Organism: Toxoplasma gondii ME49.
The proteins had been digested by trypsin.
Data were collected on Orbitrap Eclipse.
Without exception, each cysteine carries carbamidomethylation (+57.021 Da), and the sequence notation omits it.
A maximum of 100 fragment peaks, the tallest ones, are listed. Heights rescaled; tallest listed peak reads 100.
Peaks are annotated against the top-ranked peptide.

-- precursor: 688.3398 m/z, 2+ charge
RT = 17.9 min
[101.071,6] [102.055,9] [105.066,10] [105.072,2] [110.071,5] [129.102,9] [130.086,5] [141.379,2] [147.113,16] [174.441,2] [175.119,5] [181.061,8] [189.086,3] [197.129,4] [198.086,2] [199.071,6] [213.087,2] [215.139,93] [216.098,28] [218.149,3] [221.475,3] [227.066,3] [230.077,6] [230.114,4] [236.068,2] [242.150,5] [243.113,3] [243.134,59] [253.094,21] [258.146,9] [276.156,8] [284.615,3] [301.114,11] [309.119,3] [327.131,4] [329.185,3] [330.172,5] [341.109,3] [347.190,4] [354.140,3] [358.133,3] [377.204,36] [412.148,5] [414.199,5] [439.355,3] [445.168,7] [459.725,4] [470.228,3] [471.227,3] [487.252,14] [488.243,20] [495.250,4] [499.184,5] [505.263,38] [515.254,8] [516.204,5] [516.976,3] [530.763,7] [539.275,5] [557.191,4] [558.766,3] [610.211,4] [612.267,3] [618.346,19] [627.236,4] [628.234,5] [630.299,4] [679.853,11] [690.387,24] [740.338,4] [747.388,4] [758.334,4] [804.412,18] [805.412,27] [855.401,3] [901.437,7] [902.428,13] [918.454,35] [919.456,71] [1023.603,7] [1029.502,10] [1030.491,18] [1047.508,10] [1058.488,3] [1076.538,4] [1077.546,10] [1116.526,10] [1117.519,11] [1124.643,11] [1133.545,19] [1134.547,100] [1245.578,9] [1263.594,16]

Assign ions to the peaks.
y1 +K 147.11
y2 +E 276.16
y3 +T 377.20
y4 +Q 505.26
y5 +I 618.35
y7 +DA 804.41
y8 +N 918.45
y10 +SQ 1133.55
b2 +LE 243.13
b7 758.33
y1-H2O 129.10
y1-NH3 130.09
y2-H2O 258.15
y4-H2O 487.25
y8-NH3 901.44
y10-NH3 1116.53
y10-NH3++ 558.77
a2 215.14
internal SQ-H2O 198.09
internal SQ 216.10
internal ND 230.08
internal QT 230.11
internal IQ 242.15
internal NDA 301.11
internal NDAI 414.20
internal SQND 445.17
imm. Q 101.07
imm. E 102.06

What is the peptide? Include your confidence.
1) LESQNDAIQTEK [99%]